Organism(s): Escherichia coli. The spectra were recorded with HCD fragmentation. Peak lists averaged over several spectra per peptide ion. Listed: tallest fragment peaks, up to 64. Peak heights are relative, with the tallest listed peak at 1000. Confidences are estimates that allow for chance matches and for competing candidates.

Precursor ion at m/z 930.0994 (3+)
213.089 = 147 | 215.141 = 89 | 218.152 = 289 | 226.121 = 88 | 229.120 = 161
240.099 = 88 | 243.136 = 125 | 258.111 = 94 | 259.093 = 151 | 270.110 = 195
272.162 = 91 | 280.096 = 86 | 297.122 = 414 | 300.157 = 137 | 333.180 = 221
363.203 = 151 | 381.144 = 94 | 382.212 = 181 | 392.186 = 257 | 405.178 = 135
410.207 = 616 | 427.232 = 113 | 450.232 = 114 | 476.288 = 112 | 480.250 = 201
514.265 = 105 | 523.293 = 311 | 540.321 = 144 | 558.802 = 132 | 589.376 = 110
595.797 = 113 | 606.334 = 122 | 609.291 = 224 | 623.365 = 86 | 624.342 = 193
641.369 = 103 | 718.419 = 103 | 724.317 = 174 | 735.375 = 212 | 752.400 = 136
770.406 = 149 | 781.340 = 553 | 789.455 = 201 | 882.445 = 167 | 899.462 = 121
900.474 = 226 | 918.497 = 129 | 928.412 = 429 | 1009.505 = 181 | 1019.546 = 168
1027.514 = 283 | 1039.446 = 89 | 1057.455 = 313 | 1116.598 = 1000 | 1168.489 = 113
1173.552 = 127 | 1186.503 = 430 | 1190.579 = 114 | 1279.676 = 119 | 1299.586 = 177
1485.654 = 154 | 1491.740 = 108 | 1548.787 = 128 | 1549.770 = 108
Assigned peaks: y2+ 218.15, y3+ 333.18, y4+ 480.25, y5+ 609.29, y6+ 724.32, y7+ 781.34, y8+ 928.41, y9+ 1057.46, y10+ 1186.50, y11+ 1299.59, y13+ 1485.65, b3+ 427.23, b4+ 540.32, b5+ 641.37, b6+ 770.41, b7+ 899.46, b8+ 1027.51, b9+ 1190.58, y9-H2O+ 1039.45, y10-H2O+ 1168.49, b2-NH3+ 297.12, b3-NH3+ 410.21, b4-NH3+ 523.29, b5-H2O+ 623.37, b5-NH3+ 624.34, b6-H2O+ 752.40, b8-H2O+ 1009.51, b9-NH3+ 1173.55, int(LT) 215.14, int(LD) 229.12, int(EQ-H2O) 240.10, int(LE) 243.14, int(EQ) 258.11, int(EE) 259.09, int(LDA) 300.16, int(YLD) 392.19
Proposed sequence: (cam)-QQILTEEQYLDALEEFGDEFDAK
Certainty: firm
Modified residues: carbamidomethylation on the N-terminus
Elemental formula: C123H182N28O46
Monoisotopic mass: 2787.2763 Da
Share of listed intensity explained: 62%
Bonds covered: 18 of 22
Organism: Escherichia coli
Stretches of unproven order: Q1-I3, D11-A12, A22-K23